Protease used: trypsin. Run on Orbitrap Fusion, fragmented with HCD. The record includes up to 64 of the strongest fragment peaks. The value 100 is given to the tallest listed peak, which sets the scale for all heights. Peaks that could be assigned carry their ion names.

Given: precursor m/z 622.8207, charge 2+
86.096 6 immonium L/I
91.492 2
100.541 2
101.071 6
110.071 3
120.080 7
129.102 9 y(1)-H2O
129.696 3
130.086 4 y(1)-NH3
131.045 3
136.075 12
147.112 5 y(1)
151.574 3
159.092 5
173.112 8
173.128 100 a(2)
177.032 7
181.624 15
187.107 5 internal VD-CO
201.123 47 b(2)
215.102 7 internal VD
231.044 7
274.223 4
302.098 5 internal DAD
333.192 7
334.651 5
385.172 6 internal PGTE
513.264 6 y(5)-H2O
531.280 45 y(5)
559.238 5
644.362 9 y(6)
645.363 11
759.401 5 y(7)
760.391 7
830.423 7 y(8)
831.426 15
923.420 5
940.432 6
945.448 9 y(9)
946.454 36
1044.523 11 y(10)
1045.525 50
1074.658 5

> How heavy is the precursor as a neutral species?
The m/z less the proton mass (1.00728), all multiplied by 2, is 1243.627 Da.

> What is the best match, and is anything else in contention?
{"TVVDADLPGTEK": "99%"}

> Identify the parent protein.
Transmembrane protein (Q9FGI8), residues 125 to 136 (not unique: other genes encoding it, 3).